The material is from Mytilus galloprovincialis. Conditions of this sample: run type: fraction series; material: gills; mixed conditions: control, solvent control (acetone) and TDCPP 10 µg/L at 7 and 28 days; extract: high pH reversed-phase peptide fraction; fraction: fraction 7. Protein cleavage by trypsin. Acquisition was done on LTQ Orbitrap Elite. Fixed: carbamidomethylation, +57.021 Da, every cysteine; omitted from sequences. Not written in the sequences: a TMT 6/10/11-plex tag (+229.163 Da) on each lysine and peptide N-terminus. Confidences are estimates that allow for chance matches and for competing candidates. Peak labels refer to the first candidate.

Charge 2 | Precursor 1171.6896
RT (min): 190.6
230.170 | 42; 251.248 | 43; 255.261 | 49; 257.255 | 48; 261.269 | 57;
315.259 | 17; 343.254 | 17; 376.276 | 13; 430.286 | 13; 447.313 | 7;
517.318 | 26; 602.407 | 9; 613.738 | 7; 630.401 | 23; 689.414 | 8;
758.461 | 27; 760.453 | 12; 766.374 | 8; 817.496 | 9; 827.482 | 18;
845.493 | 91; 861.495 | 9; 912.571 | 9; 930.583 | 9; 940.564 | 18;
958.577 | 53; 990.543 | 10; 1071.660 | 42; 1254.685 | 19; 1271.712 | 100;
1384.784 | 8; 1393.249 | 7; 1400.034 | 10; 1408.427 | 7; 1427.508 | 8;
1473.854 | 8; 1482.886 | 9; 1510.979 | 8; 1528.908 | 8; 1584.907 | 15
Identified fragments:
y1 +K: 376.276
y2 +A: 447.313
y4 +NQ: 689.414
y5 +A: 760.453
y6 +T: 861.495
y7 +E: 990.543
y10 +PAL: 1271.712
y13 +SII: 1584.907
b1 +I: 343.254
b2 +S: 430.286
b3 +S: 517.318
b4 +I: 630.401
b5 +Q: 758.461
b6 +S: 845.493
b7 +I: 958.577
b8 +I: 1071.660
y10-NH3: 1254.685
b6-H2O: 827.482
b7-H2O: 940.564
a1: 315.259
a4: 602.407
a6: 817.496
a7: 930.583
tag ion: 230.170
Candidates, best first:
#1 ISSIQSIIPALETANQAK: high
PTMs: only the fixed ones; Formula: C98[13C]8H182N24[15N]2O32; Calculated monoisotopic mass: 2341.3623 Da; Cleavages seen: 14 of 17; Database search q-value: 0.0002; Protein's organism: Mytilus galloprovincialis; Observed mass: 2341.365 Da; Residues whose order the peaks leave open: P9-L11, N15-Q16